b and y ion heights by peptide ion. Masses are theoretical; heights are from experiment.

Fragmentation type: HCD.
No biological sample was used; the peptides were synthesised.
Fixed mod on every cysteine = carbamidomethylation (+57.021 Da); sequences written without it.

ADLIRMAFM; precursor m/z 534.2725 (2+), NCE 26
#1 150.0583 73 <y1>
#2 187.0713 16 <b2>
#3 285.1739 1 <b5++>
#4 297.1267 61 <y2>
#5 300.1554 22 <b3>
#6 350.6942 3 <b6++>
#7 368.1638 2 <y3>
#8 386.2127 12 <b7++>
#9 413.2395 3 <b4>
#10 441.2404 13 <y7++>
#11 459.7469 11 <b8++>
#12 498.7539 1 <y8++>
#13 499.2043 3 <y4>
#14 569.3406 12 <b5>
#15 655.3054 42 <y5>
#16 700.3810 14 <b6>
#17 768.3895 46 <y6>
#18 771.4182 97 <b7>
#19 881.4736 35 <y7>
#20 918.4866 100 <b8>
#21 996.5005 9 <y8>

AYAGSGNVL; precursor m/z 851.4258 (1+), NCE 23
#1 231.1703 1 <y2>
#2 235.1077 1 <b2>
#3 306.1448 1 <b3>
#4 345.2133 1 <y3>
#5 363.1663 1 <b4>
#6 402.2347 2 <y4>
#7 450.1983 6 <b5>
#8 489.2667 3 <y5>
#9 507.2198 5 <b6>
#10 546.2882 19 <y6>
#11 617.3253 26 <y7>
#12 621.2627 21 <b7>
#13 720.3311 100 <b8>
#14 780.3887 2 <y8>

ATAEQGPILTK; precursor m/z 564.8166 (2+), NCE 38
#1 147.1128 39 <y1>
#2 173.0921 100 <b2>
#3 244.1292 5 <b3>
#4 248.1605 66 <y2>
#5 286.1943 2 <y5++>
#6 361.2445 81 <y3>
#7 373.1718 8 <b4>
#8 474.3286 5 <y4>
#9 558.2518 3 <b6>
#10 571.3813 40 <y5>
#11 628.4028 100 <y6>
#12 756.4614 22 <y7>
#13 885.5040 25 <y8>
#14 956.5411 28 <y9>